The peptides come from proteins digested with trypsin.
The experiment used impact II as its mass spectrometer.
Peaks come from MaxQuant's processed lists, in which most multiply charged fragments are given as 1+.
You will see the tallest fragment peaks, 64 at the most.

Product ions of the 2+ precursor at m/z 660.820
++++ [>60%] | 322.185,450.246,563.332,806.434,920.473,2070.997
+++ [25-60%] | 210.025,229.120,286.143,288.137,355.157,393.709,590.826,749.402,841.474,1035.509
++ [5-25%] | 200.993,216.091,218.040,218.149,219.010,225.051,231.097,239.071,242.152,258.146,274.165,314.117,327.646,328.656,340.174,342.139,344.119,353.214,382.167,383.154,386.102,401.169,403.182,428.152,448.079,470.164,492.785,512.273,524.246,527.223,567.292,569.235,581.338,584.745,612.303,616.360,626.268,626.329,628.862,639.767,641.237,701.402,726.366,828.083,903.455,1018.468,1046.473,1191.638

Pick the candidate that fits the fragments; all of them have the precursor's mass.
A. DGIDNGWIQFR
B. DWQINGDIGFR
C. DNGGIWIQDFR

Answer: A
Looking at matched b and y ions, we get 9 for A, 1 for B and 2 for C.

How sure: 99%
Assigned peaks: y(4)+ at 563.332, y(7)+ at 920.473, y(6)+ at 806.434, y(3)+ at 450.246, y(2)+ at 322.185, y(8)+ at 1035.509, y(5)+ at 749.402, int(ID) at 229.120, b(3)+ at 286.143, int(IQ) at 242.152, y(8)-NH3+ at 1018.468, b(4)+ at 401.169, y(7)-NH3+ at 903.455, a(3)+ at 258.146, b(4)-H2O+ at 383.154